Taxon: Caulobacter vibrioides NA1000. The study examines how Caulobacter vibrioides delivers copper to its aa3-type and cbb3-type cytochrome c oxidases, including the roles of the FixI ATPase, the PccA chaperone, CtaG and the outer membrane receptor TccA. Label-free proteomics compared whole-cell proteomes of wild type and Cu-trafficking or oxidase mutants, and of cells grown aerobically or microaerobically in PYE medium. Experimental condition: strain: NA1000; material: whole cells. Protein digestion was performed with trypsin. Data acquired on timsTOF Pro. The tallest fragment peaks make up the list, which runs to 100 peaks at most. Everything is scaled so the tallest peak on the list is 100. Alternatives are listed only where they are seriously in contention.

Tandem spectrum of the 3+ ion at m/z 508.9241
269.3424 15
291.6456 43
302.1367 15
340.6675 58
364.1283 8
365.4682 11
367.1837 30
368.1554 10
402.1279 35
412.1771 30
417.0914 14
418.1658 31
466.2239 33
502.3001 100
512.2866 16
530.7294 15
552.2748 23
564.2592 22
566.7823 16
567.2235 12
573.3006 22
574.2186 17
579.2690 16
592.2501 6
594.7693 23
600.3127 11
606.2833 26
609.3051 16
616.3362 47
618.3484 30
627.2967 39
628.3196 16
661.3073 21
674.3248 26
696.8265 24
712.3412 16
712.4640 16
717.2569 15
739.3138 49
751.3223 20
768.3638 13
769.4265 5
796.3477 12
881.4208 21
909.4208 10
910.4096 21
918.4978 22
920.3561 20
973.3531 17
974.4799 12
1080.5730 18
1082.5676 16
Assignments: 502.30 -> y4; 616.34 -> y5; 592.25 -> b5; 739.31 -> b6; 796.35 -> b7; 909.42 -> b8; 769.43 -> y7-NH3
Sequence: GFSHYFGLNDIVR
Confidence in the match: good
Modified residues: none
Precursor error: -1.1 ppm
Explained intensity: 19%
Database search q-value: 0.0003
Measured neutral mass: 1523.750 Da
Residues whose order the peaks leave open: G1-Y5, D10-R13